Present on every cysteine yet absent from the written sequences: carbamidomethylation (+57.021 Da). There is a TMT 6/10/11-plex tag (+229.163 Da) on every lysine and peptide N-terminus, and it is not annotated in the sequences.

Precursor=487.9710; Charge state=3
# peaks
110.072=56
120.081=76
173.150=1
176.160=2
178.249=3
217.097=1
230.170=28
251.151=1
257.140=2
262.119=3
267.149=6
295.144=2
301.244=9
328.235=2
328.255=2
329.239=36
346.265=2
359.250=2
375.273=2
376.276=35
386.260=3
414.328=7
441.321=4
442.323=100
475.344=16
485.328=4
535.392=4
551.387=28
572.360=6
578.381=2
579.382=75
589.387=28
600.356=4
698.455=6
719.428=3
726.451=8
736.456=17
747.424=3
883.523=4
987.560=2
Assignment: VLHFFNVK - near certain, 99%
Mods: only the fixed ones
Elemental formula: C66[13C]8H114N14[15N]2O14
Theoretical neutral mass: 1460.8910 Da
Precursor error: +0.2 ppm
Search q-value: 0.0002
Source protein: Protein transport protein Sec24D (SEC24D, O94855)
Protein positions: 493-500
Precursor neutral mass: 1460.891 Da
Ion assignments: 110.07 is H immonium, 120.08 is F immonium, 230.17 is tag ion, 251.15 is internal LH, 262.12 is internal FN, 267.15 is internal FF-CO, 295.14 is internal FF, 301.24 is a1, 329.24 is b1, 359.25 is y1-NH3, 376.28 is y1, 414.33 is a2, 442.32 is b2, 475.34 is y2, 551.39 is a3, 572.36 is y3-NH3, 579.38 is b3, 589.39 is y3, 698.46 is a4, 719.43 is y4-NH3, 726.45 is b4, 736.46 is y4, 883.52 is y5, 987.56 is b6

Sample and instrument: The analysed material came from Homo sapiens. Sample conditions: material: secretome (cell culture supernatant). The sample was digested using trypsin. The instrument was Q Exactive.